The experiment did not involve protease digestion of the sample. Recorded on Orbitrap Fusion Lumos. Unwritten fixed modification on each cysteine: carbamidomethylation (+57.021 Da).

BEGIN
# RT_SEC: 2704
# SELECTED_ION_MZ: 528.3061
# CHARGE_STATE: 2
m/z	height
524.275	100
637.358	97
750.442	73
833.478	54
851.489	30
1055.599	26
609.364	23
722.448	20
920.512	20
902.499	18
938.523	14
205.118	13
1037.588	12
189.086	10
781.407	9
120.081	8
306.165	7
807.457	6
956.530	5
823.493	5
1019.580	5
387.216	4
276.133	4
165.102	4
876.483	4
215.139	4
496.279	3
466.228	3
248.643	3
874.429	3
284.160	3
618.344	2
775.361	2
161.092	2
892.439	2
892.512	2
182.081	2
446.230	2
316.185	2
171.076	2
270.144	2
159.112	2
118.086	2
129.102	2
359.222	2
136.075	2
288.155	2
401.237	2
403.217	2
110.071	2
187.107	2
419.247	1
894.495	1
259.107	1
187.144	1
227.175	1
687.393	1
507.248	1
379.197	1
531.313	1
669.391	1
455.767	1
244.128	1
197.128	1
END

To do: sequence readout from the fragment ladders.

Precursor record: m/z 528.3061 | charge 2+ | neutral mass 1054.598 Da.

Beginning at water plus a proton (19.018), read the y ions from the C-terminus:
y1 118.086: +99.068 = V
y2 205.118: +87.032 = S
y3 306.165: +101.047 = T
y4 419.247: +113.082 = L/I
y6 669.391: +250.144 = a gap (could be H + L/I, in either order)
Last y -> MH+ (whole peptide): 386.21 = an unread stretch

b ladder (N-terminus first), start = proton (1.007):
b 387.216: +386.209 = an unread stretch
b 524.275: +137.059 = H
b 637.358: +113.083 = L/I
b 750.442: +113.084 = L/I
b 851.489: +101.047 = T
b 938.523: +87.034 = S
What is left from the last b ion to MH+ less water: 99.07 = V

Reading, N- to C-terminus: <386.209>HLLTSV (unresolved stretches are given as masses). Read L as L or I.

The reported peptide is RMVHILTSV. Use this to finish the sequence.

386.209: RMV, 386.210 by calculation
Peptide mass: 1054.596 Da (calculated).

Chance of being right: 0.99
Peak annotations: y(1) 118.086, y(2) 205.118, y(3) 306.165, y(4) 419.247, y(6) 669.391, b(3) 387.216, b(4) 524.275, b(5) 637.358, b(6) 750.442, b(7) 851.489, b(8) 938.523, y(2)-H2O 187.107, y(3)-H2O 288.155, y(4)-H2O 401.237, b(4)-NH3 507.248, b(7)-H2O 833.478, b(8)-H2O 920.512, a(3) 359.222, a(4) 496.279, a(5) 609.364, a(6) 722.448, a(7) 823.493, parent 1055.599, internal-TS-CO 161.092, internal-TS-H2O 171.076, internal-LT-CO 187.144, internal-TS 189.086, internal-LT-H2O 197.128, internal-LT 215.139, internal-IL 227.175, Imm-H 110.071
Further peaks fit a co-eluting peptide: FQYSKSPSL, 2+, precursor 528.77. Ions: b(2) 276.133, y(3) 316.185, y(4) 403.217, y(5) 531.313, y(6) 618.344, y(7) 781.407